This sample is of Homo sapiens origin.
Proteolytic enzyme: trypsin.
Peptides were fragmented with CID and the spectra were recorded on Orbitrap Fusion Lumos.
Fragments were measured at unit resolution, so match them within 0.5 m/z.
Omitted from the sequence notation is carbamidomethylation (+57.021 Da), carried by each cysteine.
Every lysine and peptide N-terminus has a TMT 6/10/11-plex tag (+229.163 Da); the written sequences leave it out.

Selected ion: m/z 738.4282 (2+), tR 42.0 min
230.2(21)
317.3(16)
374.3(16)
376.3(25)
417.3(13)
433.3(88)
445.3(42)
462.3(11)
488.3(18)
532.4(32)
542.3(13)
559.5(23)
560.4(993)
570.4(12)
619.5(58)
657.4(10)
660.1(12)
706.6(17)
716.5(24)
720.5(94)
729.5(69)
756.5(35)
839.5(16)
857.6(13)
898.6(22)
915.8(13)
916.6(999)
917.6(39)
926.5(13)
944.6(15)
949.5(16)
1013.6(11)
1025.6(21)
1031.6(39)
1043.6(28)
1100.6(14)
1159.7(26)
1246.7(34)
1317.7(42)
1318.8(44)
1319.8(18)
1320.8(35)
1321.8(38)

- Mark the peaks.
  916.6 (y(7)), 560.4 (b(4)), 720.5 (y(5)), 433.3 (y(2)), 729.5 (precursor-H2O^2), 619.5 (y(4)), 445.3 (b(3)), 917.6 (y(7) iso1), 1031.6 (y(8)), 756.5 (b(6)), 532.4 (y(3)), 1043.6 (b(9)), 1159.7 (y(10)), 376.3 (y(1)), 898.6 (y(7)-H2O), 1025.6 (b(9)-H2O), 839.5 (b(7)-H2O), 374.3 (b(2)), 317.3 (b(1)), 944.6 (b(8)), 1100.6 (b(10)), 417.3 (a(3)), 926.5 (b(8)-H2O), 542.3 (b(4)-H2O), 657.4 (b(5))

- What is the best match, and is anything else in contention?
  SGADPVTSVGK
Estimated confidence: 0.99
Alternatives: nothing close